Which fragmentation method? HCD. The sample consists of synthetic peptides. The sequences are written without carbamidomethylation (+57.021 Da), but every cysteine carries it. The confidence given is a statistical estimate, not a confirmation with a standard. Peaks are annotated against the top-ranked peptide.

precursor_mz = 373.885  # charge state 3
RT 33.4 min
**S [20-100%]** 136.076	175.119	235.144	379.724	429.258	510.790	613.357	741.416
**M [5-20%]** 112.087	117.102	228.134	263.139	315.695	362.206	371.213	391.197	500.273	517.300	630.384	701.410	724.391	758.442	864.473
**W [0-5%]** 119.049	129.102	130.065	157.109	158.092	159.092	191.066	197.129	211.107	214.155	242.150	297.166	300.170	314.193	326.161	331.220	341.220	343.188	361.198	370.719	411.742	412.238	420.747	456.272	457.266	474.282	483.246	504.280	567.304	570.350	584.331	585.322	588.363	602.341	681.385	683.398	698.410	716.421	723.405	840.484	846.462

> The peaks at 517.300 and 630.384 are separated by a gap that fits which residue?
Taking the difference yields 113.084, in agreement with leucine or isoleucine (L/I), residue mass 113.084.

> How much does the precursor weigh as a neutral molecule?
1118.633 Da, obtained as 3 × (m/z − 1.00728).

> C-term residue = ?
Arginine (R).

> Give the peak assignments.
175.119 is y1 +R, 331.220 is y2 +R, 517.300 is y3 +W, 630.384 is y4 +L, 315.695 is y4++, 758.442 is y5 +Q, 379.724 is y5++, 429.258 is y6++ +V, 510.790 is y7++ +Y, 263.139 is b2 +VY, 362.206 is b3 +V, 157.109 is y1-H2O, 158.092 is y1-NH3, 314.193 is y2-NH3, 500.273 is y3-NH3, 613.357 is y4-NH3, 741.416 is y5-NH3, 371.213 is y5-NH3++, 840.484 is y6-NH3, 420.747 is y6-NH3++, 235.144 is a2, 214.155 is int QL-CO, 228.134 is int VQ, 242.150 is int QL, 300.170 is int LW, 341.220 is int VQL, 343.188 is int WR, 391.197 is int YVQ, 456.272 is int LWR, 504.280 is int YVQL, 584.331 is int QLWR, 112.087 is immonium R-NH3, 136.076 is immonium Y, 159.092 is immonium W

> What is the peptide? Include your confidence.
VYVQLWRR
Match probability: 99%

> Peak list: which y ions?
y1, y2, y3, y4, y5, y6 and y7.